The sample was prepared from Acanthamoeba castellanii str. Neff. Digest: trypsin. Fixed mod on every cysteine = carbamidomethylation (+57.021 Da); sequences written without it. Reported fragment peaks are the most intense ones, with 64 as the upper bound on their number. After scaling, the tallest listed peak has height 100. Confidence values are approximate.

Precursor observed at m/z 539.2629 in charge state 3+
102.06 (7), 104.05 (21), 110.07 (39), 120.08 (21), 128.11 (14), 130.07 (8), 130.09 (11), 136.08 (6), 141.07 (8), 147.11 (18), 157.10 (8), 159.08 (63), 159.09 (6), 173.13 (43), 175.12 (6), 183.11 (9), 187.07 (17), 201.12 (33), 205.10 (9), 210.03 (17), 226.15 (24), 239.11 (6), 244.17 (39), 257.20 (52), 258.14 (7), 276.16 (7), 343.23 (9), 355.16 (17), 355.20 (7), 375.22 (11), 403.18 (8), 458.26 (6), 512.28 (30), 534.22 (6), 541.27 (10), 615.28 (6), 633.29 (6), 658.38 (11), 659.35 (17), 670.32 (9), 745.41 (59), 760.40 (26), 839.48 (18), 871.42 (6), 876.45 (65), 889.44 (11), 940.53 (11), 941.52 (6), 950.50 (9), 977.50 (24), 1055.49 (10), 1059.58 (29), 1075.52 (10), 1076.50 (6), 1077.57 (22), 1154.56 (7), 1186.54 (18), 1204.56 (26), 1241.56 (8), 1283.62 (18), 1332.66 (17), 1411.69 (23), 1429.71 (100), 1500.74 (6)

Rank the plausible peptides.
DAPKEWETFHVEK
Certainty: 0.99
Other candidates: n/a

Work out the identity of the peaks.
147.11 → y(1)
276.16 → y(2)
375.22 → y(3)
512.28 → y(4)
659.35 → y(5)
760.40 → y(6)
889.44 → y(7)
1075.52 → y(8)
1204.56 → y(9)
1332.66 → y(10)
1429.71 → y(11)
1500.74 → y(12)
187.07 → b(2)
541.27 → b(5)
1241.56 → b(10)
130.09 → y(1)-17
258.14 → y(2)-18
871.42 → y(7)-18
1186.54 → y(9)-18
1411.69 → y(11)-18
159.08 → a(2)
226.15 → int PK
355.20 → int PKE
670.32 → int PKEWE
102.06 → immonium E
110.07 → immonium H
120.08 → immonium F
159.09 → immonium W